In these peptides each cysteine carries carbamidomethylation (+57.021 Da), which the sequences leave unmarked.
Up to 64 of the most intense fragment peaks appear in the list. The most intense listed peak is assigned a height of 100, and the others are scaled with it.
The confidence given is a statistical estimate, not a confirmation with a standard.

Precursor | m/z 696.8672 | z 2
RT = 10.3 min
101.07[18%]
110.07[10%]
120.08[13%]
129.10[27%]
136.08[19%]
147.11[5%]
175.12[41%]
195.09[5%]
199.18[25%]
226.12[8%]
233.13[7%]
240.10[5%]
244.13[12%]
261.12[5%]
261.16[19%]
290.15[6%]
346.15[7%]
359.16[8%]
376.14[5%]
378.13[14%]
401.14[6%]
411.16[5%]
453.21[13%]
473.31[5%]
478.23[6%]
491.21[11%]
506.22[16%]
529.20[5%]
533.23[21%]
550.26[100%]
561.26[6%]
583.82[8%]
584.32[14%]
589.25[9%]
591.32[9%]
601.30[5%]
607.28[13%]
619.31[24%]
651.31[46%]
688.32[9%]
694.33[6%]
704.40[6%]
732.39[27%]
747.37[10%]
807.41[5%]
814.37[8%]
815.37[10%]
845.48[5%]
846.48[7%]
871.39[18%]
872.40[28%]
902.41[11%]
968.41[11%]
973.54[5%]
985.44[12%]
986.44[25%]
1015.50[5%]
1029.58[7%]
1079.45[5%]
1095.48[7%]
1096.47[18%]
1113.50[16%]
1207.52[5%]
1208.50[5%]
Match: EPHGWVVDLVNK
Confidence: very likely, 90%
Formula: C64H97N17O18
Calculated monoisotopic mass: 1391.7197 Da
Intensity explained: 16%
Cleavages seen: 5 of 11
Measured neutral mass: 1391.720 Da
Order not shown by the fragments: E1-P2, G4-D8, L9-V10
Annotation: 147.11 -> y1; 261.16 -> y2; 473.31 -> y4; 1029.58 -> y9; 583.82 -> y10++; 129.10 -> y1-H2O; 244.13 -> y2-NH3; 346.15 -> b3-H2O; 589.25 -> b5-H2O; 688.32 -> b6-H2O; 902.41 -> b8-H2O; 1015.50 -> b9-H2O; 110.07 -> H immonium

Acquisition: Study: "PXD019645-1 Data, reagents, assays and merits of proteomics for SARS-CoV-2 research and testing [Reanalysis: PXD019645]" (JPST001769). Cell line proteomes, likely fractionated for deep coverage and in part stable isotope labelled; LC-MS/MS on Orbitrap Fusion Lumos; reprocessed with MaxQuant. Cleaved with trypsin. Mass spectrometer: Orbitrap Fusion Lumos.